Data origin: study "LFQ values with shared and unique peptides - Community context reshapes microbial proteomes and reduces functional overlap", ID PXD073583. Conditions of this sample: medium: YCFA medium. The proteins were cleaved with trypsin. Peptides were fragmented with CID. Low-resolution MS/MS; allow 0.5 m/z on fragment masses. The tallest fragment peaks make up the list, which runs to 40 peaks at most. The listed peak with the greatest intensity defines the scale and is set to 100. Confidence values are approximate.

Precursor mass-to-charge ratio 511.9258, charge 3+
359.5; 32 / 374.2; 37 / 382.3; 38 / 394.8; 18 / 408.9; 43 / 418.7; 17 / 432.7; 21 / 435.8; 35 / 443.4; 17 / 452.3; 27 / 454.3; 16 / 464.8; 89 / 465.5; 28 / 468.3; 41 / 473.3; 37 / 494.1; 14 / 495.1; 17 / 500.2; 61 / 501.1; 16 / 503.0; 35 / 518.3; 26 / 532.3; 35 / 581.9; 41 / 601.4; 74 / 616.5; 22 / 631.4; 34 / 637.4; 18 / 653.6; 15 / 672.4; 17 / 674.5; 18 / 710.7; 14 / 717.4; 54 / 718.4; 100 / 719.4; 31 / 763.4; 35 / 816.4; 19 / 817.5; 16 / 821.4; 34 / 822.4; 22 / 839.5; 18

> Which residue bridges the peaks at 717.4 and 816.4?
A gap of 99.0 fits valine (V), residue mass 99.1.

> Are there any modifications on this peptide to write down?
No reportable modification.

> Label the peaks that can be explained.
518.3 -> y4; 631.4 -> y5; 718.4 -> y6; 435.8 -> y11+++; 710.7 -> y12++; 717.4 -> b6; 816.4 -> b7; 408.9 -> b7++; 452.3 -> b8++; 443.4 -> b8-H2O++; 359.5 -> b6++ or y6++; 719.4 -> y6 iso1

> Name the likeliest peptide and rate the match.
1. NDKTEEVSLEELK - almost certain

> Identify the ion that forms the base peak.
m/z 718.4, ion y6, the last 6 residues (SLEELK), charge 1+.

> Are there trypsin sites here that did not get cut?
1 missed: after K3.

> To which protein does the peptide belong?
Cell fate regulator YaaT, PSP1 superfamily (Controls sporulation, competence, biofilm development) (SAMN02745229_02939, A0A1M6AE41, Butyrivibrio fibrisolvens), residues 281 to 293.